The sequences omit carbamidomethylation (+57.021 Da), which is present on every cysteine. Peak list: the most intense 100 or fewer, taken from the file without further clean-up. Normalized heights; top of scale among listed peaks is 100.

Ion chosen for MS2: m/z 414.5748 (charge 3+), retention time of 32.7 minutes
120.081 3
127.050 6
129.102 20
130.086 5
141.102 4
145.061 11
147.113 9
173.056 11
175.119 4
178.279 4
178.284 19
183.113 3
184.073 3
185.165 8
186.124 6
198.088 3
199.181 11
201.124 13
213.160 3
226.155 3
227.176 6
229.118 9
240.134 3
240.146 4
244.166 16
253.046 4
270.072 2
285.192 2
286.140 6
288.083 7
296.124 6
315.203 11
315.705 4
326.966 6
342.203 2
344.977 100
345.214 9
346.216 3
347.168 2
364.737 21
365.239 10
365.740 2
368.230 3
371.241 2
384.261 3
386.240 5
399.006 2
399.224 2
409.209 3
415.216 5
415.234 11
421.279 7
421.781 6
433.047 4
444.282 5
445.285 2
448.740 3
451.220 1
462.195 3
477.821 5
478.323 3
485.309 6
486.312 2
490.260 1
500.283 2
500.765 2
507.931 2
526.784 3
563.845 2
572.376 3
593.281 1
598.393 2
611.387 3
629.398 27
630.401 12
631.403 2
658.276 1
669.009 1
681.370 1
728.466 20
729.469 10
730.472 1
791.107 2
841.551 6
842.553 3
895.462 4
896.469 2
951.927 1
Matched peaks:
629.398  y6
364.737  y7²⁺
129.102  y1-H2O
728.466  y7
244.166  y2
630.401  y6 M+1
145.061  a2
173.056  b2
315.203  y6²⁺
365.239  y7²⁺ M+1
729.469  y7 M+1
147.113  y1
345.214  y3
421.279  y8²⁺
288.083  b3
841.551  y8
286.140  int. GDL
421.781  y8²⁺ M+1
386.240  int. GKVT
444.282  y4
130.086  y1-NH3
477.821  y9²⁺
315.705  y6²⁺ M+1
572.376  y5
478.323  y9²⁺ M+1
842.553  y8 M+1
346.216  y3 M+1
226.155  y2-H2O
384.261  int. VGKV
611.387  y6-H2O
285.192  int. VGK
342.203  int. DLL
563.845  y11²⁺
365.740  y7²⁺ M+2
270.072  b3-H2O
399.224  int. GDLL
445.285  y4 M+1
631.403  y6 M+2
730.472  y7 M+2
Sequence: DGDLLVGKVTPK
Estimated confidence: 0.50
Runners-up: DGDILVGKVTPK, probability 0.50
Measured neutral mass: 1240.703 Da

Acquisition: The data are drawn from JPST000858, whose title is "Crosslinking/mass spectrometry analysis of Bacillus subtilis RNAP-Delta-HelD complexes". Recorded for this sample: organism: Bacillus subtilis; material: purified RNA polymerase complex; genotype: RNAP from helD and rpoE (delta) deletion strain; treatment: none (RNAP alone); extract: SEC-enriched crosslinked peptides; fraction: SEC fraction 9. Proteolysis: trypsin. Instrument = Orbitrap Fusion Lumos.